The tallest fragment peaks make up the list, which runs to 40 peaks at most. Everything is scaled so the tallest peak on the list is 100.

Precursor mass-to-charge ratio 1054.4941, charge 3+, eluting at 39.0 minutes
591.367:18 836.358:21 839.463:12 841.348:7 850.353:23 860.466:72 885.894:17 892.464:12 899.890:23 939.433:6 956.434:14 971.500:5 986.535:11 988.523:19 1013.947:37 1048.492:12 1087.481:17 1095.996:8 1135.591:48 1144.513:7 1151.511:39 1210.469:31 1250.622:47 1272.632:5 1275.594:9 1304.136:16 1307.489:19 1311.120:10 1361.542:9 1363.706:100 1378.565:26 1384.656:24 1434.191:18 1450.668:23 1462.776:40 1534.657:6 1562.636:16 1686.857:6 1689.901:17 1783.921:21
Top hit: YM(+15.99)VFACSDSRVCPSHVLDFQPGDAFVVR
Certainty: 70%
Not ruled out: YMVFACSDSRVCP(+15.99)SHVLDFQPGDAFVVR (confidence 15%)
The doubt is over which residue is modified.
Observed mass: 3160.460 Da
Ions assigned (best match):
591.367 18 y5
836.358 21 ?
839.463 12 ?
841.348 7 b15-H2O²⁺
850.353 23 b15²⁺
860.466 72 y8
885.894 17 ?
892.464 12 y16²⁺
899.890 23 b16²⁺
939.433 6 ?
956.434 14 b17²⁺
971.500 5 y9-NH3
986.535 11 ?
988.523 19 y9
1013.947 37 b18²⁺
1048.492 12 prec-H2O³⁺
1087.481 17 b19²⁺
1095.996 8 ?
1135.591 48 y10
1144.513 7 ?
1151.511 39 b20²⁺
1210.469 31 ?
1250.622 47 y11
1272.632 5 ?
1275.594 9 ?
1304.136 16 ?
1307.489 19 ?
1311.120 10 ?
1361.542 9 b12-NH3
1363.706 100 y12
1378.565 26 b12
1384.656 24 ?
1434.191 18 ?
1450.668 23 ?
1462.776 40 y13
1534.657 6 a14
1562.636 16 b14
1686.857 6 y15
1689.901 17 ?
1783.921 21 y16

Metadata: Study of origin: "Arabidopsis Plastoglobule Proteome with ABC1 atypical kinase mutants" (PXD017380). The origin of the sample is Arabidopsis thaliana. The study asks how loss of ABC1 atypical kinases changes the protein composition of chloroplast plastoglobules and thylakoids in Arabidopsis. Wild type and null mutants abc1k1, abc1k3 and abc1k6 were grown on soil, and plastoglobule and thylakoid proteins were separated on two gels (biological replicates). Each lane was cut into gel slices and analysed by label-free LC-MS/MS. Experimental condition: strain: Col-0; time: 2.5 weeks growth; medium: soil, 16 hour photoperiod. The protein sample was treated with trypsin for digestion. These spectra were measured on Q Exactive.